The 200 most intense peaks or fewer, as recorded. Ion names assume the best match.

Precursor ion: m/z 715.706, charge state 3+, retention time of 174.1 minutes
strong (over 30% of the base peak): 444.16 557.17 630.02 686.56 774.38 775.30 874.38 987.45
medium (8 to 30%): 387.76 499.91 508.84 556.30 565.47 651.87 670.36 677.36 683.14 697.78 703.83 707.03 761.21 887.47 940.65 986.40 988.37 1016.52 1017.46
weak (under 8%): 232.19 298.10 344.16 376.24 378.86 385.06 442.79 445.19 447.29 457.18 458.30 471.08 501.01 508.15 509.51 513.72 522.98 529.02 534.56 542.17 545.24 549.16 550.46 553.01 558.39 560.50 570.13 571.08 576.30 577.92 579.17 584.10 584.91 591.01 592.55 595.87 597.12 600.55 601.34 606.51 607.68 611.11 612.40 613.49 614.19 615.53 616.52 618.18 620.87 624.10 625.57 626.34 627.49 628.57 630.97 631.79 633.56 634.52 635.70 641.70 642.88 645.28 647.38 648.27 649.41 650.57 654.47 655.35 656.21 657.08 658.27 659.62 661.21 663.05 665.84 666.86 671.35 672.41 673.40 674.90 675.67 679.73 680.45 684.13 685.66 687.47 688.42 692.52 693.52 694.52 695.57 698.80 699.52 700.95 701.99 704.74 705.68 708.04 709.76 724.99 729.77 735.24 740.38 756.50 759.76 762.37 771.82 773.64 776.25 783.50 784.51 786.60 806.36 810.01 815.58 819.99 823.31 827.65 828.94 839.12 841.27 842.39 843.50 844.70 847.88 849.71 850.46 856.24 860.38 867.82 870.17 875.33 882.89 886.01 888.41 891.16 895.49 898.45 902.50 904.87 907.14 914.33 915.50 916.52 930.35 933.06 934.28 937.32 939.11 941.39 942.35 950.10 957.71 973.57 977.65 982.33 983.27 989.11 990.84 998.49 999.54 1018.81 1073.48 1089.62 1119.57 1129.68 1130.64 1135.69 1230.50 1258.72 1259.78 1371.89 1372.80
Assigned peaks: 677.36: y5 | 774.38: y6 +P | 387.76: y6 2+ | 887.47: y7 +L | 444.16: y7 2+ | 508.84: y8 2+ +E | 673.40: b4 | 915.50: b6 +LE | 1258.72: b9 +TLE | 630.02: b9 2+ | 686.56: b10 2+ +L | 986.40: b15 2+ | 655.35: b4-H2O | 556.30: b8-H2O 2+ or y9-H2O 2+ | 565.47: y9 2+ or b8 2+ | 1016.52: y8 or b7 | 775.30: y6 iso1 | 888.41: y7 iso1 | 916.52: b6 iso1 | 1259.78: b9 iso1
Hits:
1) [TMT6plex]-DTVQLETLELPQDC[Carbamidomethyl]VR: 0.99
Mods: a TMT 6/10/11-plex tag on the N-terminus and carbamidomethylation on C14 | Chemical formula: C88[13C]4H154N23[15N]O32S | Calculated monoisotopic mass: 2144.0986 Da | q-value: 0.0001 | Measured neutral mass: 2144.096 Da

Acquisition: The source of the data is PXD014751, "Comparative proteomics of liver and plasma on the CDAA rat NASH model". Sampled organism(s): Rattus norvegicus. Sample conditions: strain: Han Wistar (RjHan:WI); time: 12 weeks on diet; diet: CDAA and CSAA animals mixed in one TMT plex. Peptides were generated by digestion with trypsin. Precursors were fragmented using CID; instrument: Orbitrap Fusion Lumos. Fragment tolerance: 0.5 m/z.